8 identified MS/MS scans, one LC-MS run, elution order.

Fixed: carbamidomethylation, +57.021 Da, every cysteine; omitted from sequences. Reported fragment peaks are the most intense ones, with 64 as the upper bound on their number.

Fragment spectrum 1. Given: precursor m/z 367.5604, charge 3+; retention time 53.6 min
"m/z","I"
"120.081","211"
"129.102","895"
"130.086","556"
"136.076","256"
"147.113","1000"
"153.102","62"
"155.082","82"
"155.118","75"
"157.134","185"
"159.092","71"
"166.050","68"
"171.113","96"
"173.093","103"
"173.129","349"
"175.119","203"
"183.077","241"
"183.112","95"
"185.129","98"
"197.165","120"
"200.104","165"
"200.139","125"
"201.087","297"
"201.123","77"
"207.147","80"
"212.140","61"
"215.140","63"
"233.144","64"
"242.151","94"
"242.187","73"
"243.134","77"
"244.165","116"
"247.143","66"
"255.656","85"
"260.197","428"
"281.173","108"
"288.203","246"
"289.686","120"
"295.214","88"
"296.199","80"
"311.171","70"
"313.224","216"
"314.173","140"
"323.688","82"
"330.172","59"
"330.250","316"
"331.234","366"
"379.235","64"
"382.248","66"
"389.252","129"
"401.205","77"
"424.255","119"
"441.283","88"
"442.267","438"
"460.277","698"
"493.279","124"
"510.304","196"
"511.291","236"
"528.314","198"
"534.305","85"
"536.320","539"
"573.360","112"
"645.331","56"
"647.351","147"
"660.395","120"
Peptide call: KALQSLEALK (0.99)
Modifications: none; Precursor error: -0.7 ppm; Bond coverage: 8 of 9; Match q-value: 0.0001
Fragment assignments:
129.102 → y1-H2O+
130.086 → y1-NH3+
147.113 → y1+
157.134 → int(AL-CO)
173.093 → int(EA-CO)
173.129 → int(SL-CO)
183.077 → int(EA-H2O)
183.112 → b2-NH3+
185.129 → int(AL)
200.139 → b2+
201.087 → int(EA)
201.123 → int(SL)
212.140 → b4-H2O++
215.140 → int(LE-CO)
242.151 → int(LQ)
242.187 → y2-H2O+
243.134 → int(LE)
255.656 → b5-H2O++
260.197 → y2+
295.214 → b3-H2O+
296.199 → b3-NH3+
313.224 → b3+
314.173 → int(LEA)
331.234 → y3+
401.205 → int(SLEA)
424.255 → b4-NH3+
441.283 → b4+
442.267 → y4-H2O+
460.277 → y4+
510.304 → b5-H2O+
511.291 → b5-NH3+
528.314 → b5+
573.360 → y5+
660.395 → y6+

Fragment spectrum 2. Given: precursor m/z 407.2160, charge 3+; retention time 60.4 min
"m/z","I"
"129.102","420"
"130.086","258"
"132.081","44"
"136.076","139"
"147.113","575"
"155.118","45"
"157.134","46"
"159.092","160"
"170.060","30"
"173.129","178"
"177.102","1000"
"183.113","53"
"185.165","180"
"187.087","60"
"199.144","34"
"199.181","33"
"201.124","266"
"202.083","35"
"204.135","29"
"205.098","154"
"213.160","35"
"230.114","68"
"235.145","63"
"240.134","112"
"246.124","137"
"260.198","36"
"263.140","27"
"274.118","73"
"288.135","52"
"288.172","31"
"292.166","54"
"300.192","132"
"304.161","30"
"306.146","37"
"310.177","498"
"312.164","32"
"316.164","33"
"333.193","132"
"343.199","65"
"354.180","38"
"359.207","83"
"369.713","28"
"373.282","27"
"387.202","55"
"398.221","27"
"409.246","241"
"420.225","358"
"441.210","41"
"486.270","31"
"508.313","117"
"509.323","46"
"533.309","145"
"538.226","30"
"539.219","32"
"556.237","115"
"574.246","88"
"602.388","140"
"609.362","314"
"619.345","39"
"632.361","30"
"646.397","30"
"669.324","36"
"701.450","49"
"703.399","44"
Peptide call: EKNSDLISWK (0.99)
Modifications: none; Precursor error: +1.4 ppm; Bond coverage: 6 of 9; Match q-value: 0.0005
Fragment assignments:
129.102 → y1-H2O+
130.086 → y1-NH3+
147.113 → y1+
159.092 → imm. W
230.114 → b4++
240.134 → b2-H2O+
316.164 → y2-NH3+
333.193 → y2+
354.180 → b3-H2O+
387.202 → int(ISW)
420.225 → y3+
441.210 → b4-H2O+
533.309 → y4+
556.237 → b5-H2O+
574.246 → b5+
646.397 → y5+
669.324 → b6-H2O+
Apparently also in the isolation window: GFTVVYK [z=2] - b2+ 205.098, b3+ 306.146, y2+ 310.177, y3+ 409.246, y4+ 508.313, y5+ 609.362

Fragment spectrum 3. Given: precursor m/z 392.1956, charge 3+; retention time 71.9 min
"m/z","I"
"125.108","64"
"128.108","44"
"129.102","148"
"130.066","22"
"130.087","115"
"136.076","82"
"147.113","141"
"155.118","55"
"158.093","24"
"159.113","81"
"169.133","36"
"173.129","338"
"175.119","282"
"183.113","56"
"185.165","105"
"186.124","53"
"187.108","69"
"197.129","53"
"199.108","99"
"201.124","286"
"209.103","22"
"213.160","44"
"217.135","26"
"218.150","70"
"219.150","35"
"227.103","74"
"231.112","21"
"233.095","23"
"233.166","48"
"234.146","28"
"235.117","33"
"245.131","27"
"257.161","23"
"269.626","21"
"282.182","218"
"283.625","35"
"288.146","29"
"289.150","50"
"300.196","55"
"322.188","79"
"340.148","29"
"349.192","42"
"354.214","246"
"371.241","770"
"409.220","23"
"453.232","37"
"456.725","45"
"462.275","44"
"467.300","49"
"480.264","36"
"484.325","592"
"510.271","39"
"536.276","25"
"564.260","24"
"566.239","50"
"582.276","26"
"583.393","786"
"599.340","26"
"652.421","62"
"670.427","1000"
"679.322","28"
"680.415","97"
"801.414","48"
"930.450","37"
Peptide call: FPEMAHLMAK (0.90)
Modifications: none; Precursor error: -2.1 ppm; Bond coverage: 7 of 9; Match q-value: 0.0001
Fragment assignments:
129.102 → y1-H2O+
130.087 → y1-NH3+
147.113 → y1+
201.124 → y2-NH3+
217.135 → a2+
218.150 → y2+
245.131 → b2+
349.192 → y3+
456.725 → y8-H2O++
462.275 → y4+
599.340 → y5+
801.414 → y7+
930.450 → y8+
Apparently also in the isolation window: LSVLPVR [z=2] - y1+ 175.119, y3+ 371.241, y4+ 484.325, y5+ 583.393, y6+ 670.427

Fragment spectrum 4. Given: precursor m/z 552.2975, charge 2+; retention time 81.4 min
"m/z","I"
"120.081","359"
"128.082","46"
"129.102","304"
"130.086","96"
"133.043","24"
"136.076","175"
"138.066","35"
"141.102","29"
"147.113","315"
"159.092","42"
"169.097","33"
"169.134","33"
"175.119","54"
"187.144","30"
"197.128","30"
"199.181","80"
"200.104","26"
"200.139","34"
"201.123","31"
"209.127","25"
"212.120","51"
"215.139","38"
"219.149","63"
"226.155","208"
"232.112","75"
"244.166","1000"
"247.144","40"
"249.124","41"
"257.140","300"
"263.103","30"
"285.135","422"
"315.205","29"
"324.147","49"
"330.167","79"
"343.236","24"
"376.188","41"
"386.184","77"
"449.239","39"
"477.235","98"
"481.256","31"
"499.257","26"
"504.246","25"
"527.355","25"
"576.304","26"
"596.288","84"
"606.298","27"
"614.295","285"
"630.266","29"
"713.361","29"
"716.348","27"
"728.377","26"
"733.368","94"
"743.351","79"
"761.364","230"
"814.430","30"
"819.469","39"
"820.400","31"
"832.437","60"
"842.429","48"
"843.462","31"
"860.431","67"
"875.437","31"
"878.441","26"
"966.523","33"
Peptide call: HFTIDFVPK (0.99)
Modifications: none; Precursor error: -0.6 ppm; Bond coverage: 7 of 8; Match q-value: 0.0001
Fragment assignments:
120.081 → imm. F
129.102 → y1-H2O+
130.086 → y1-NH3+
147.113 → y1+
169.134 → int(VP-CO)
187.144 → int(TI-CO)
197.128 → int(VP)
215.139 → int(TI)
219.149 → int(FV-CO)
226.155 → y2-H2O+
244.166 → y2+
247.144 → int(FV)
249.124 → int(FT)
257.140 → a2+
263.103 → int(DF)
285.135 → b2+
330.167 → int(TID)
343.236 → y3+
376.188 → int(IDF)
386.184 → b3+
477.235 → int(FTID)
481.256 → b4-H2O+
596.288 → b5-H2O+
614.295 → b5+
733.368 → a6+
743.351 → b6-H2O+
761.364 → b6+
819.469 → y7+
832.437 → a7+
842.429 → b7-H2O+
860.431 → b7+
966.523 → y8+

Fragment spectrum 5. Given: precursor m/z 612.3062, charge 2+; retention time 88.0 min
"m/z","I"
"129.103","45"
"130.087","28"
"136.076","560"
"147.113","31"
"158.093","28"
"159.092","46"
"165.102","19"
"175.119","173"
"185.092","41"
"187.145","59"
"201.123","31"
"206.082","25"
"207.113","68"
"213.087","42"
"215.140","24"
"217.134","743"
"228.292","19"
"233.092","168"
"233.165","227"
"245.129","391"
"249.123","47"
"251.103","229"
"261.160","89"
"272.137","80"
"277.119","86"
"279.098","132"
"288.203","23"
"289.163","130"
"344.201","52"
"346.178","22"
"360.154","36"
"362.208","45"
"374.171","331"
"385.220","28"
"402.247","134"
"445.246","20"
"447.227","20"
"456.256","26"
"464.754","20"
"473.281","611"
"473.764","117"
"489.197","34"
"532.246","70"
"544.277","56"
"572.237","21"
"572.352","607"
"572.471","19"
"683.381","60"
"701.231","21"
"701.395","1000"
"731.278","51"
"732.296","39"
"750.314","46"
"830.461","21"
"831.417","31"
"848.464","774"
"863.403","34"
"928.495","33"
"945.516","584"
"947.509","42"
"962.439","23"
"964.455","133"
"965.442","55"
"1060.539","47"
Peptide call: YDPFEVAINR (0.99)
Modifications: none; Precursor error: -0.3 ppm; Bond coverage: 9 of 9; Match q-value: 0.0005
Fragment assignments:
136.076 → imm. Y
158.093 → y1-NH3+
175.119 → y1+
185.092 → int(DP-CO)
213.087 → int(DP)
217.134 → int(PF-CO)
245.129 → int(PF)
249.123 → int(FE-CO)
251.103 → a2+
272.137 → y2-NH3+
277.119 → int(FE)
279.098 → b2+
289.163 → y2+
360.154 → int(DPF)
374.171 → int(PFE)
385.220 → y3-NH3+
402.247 → y3+
447.227 → int(FEVA)
456.256 → y4-NH3+
464.754 → y8-NH3++
473.281 → y4+
489.197 → int(DPFE)
544.277 → int(PFEVA)
572.352 → y5+
683.381 → y6-H2O+
701.395 → y6+
830.461 → y7-H2O+
848.464 → y7+
928.495 → y8-NH3+
945.516 → y8+
1060.539 → y9+

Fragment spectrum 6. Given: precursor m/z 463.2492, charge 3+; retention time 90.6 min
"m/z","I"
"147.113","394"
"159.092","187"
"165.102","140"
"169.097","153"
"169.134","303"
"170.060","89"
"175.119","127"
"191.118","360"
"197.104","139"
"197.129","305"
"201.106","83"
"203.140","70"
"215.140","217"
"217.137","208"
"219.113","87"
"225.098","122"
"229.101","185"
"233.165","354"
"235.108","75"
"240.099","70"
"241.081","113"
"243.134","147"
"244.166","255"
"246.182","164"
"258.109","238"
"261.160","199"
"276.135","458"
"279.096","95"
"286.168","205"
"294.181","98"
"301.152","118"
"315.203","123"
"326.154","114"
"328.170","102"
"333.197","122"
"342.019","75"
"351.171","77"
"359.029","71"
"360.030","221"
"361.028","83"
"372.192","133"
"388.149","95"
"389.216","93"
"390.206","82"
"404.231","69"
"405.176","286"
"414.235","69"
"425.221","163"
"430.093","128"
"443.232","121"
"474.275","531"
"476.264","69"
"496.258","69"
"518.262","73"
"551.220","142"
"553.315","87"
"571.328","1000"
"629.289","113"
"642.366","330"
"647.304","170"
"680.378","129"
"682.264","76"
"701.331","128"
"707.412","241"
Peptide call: EIFQEVAPPMVK (0.99)
Modifications: none; Precursor error: +2.9 ppm; Bond coverage: 9 of 11; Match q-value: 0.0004
Fragment assignments:
147.113 → y1+
215.140 → a2+
243.134 → b2+
246.182 → y2+
286.168 → y5++
326.154 → int(PPM)
328.170 → int(PMV)
372.192 → b3-H2O+
389.216 → int(IFQ)
390.206 → b3+
405.176 → int(FQE)
425.221 → int(PPMV)
474.275 → y4+
518.262 → b4+
571.328 → y5+
629.289 → b5-H2O+
642.366 → y6+
647.304 → b5+

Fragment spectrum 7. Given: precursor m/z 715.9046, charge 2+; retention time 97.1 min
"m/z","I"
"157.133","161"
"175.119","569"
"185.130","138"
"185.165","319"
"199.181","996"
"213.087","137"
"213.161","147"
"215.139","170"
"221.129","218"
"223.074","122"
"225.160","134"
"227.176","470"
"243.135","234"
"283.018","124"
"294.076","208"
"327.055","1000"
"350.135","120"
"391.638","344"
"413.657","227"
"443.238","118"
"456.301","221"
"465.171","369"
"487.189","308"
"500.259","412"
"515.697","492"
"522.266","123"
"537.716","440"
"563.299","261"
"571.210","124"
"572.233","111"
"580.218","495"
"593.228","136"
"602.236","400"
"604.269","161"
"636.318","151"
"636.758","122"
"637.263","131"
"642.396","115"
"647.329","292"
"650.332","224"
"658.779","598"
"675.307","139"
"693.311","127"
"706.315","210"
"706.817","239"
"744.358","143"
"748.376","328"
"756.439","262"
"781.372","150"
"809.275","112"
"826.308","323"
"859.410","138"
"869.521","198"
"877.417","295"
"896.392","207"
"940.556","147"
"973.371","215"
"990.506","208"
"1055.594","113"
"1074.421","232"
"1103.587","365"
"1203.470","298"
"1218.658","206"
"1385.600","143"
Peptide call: LVYDALNSVPALR (0.90)
Modifications: none; Precursor error: +1.2 ppm; Bond coverage: 8 of 12; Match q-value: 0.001
Fragment assignments:
175.119 → y1+
185.165 → a2+
213.161 → b2+
456.301 → y4+
642.396 → y6+
756.439 → y7+
859.410 → b8-NH3+
869.521 → y8+
940.556 → y9+
1055.594 → y10+
1218.658 → y11+
Apparently also in the isolation window: AIVMAHAPDHVEFSVSFQDMSPQYR [z=4] - b2+ 185.130, y4+ 563.299, y5+ 650.332, y6+ 781.372, y7+ 896.392

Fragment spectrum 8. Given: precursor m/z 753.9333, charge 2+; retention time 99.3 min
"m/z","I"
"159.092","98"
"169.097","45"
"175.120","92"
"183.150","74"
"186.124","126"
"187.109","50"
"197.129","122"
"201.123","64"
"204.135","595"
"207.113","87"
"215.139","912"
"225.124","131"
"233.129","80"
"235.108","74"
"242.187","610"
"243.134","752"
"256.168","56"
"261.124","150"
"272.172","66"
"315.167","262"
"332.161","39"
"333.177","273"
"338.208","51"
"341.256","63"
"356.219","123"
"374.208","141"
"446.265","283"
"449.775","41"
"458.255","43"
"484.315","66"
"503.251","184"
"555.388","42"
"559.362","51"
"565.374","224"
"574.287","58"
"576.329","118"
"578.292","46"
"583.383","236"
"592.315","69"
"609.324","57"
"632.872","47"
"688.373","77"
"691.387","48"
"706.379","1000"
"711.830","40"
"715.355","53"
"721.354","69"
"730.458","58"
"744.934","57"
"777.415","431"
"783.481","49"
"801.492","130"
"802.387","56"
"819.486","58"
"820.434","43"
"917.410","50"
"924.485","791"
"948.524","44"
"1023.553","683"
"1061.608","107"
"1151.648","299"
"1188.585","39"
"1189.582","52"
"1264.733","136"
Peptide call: EILKVFAPYLEGK (0.99)
Modifications: none; Precursor error: +1.8 ppm; Bond coverage: 10 of 12; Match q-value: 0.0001
Fragment assignments:
169.097 → int(AP)
186.124 → y2-H2O+
187.109 → y2-NH3+
204.135 → y2+
215.139 → a2+
225.124 → b2-H2O+
233.129 → int(PY-CO)
242.187 → int(LK)
243.134 → b2+
261.124 → int(PY)
315.167 → y3-H2O+
332.161 → int(APY)
333.177 → y3+
338.208 → b3-H2O+
341.256 → int(LKV)
356.219 → b3+
374.208 → int(PYL)
446.265 → y4+
449.775 → b8++
484.315 → b4+
503.251 → int(PYLE)
555.388 → a5+
565.374 → b5-H2O+
576.329 → y10++
583.383 → b5+
609.324 → y5+
632.872 → y11++
688.373 → y6-H2O+
706.379 → y6+
730.458 → b6+
744.934 → precursor-H2O++
777.415 → y7+
783.481 → b7-H2O+
801.492 → b7+
924.485 → y8+
1023.553 → y9+
1061.608 → b9+
1151.648 → y10+
1264.733 → y11+

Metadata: The sample was taken from Bombyx mori. enzyme=trypsin. Note that the data were acquired on Orbitrap Exploris 480 with HCD fragmentation.